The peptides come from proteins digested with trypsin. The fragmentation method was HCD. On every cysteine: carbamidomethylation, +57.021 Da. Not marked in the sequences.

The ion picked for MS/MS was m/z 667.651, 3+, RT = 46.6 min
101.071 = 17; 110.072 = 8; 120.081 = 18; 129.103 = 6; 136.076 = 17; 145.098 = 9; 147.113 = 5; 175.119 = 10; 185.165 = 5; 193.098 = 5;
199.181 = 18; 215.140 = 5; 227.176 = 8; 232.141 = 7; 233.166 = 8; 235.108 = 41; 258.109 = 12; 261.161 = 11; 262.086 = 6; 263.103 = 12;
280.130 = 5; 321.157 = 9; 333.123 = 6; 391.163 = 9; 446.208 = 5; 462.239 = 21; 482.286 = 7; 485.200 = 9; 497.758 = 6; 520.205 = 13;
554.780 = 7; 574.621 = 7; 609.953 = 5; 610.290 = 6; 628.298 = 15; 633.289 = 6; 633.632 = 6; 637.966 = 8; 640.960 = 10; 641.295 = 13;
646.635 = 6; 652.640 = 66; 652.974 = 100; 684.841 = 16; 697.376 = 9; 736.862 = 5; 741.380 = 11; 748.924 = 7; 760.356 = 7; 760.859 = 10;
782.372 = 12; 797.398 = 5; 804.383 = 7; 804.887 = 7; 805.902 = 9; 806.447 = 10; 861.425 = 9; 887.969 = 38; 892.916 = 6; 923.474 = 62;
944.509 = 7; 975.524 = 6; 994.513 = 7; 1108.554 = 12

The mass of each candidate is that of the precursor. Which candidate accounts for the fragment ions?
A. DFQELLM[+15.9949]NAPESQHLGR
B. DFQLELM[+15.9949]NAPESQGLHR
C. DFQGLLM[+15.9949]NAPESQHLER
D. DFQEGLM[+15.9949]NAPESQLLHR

The answer is A, DFQELLM[+15.9949]NAPESQHLGR. A count of matched b and y ions gives 18 for A, 15 for B, 4 for C and 6 for D.

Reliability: 0.99
Fragment annotation: y8 at 923.474, a2 at 235.108, y8++ at 462.239, immonium F at 120.081, immonium Q at 101.071, y12++ at 684.841, y11++ at 628.298, b4 at 520.205, b2 at 263.103, y10 at 1108.554, y13++ at 741.380, y1 at 175.119, y15-NH3++ at 861.425, y6 at 697.376, b3 at 391.163, y14++ at 805.902, immonium H at 110.072, y9 at 994.513, y2 at 232.141, y10++ at 554.780, y4 at 482.286, y9++ at 497.758, internal-M[+15.9949]NA at 333.123, b5 at 633.289, internal-LM[+15.9949]NA at 446.208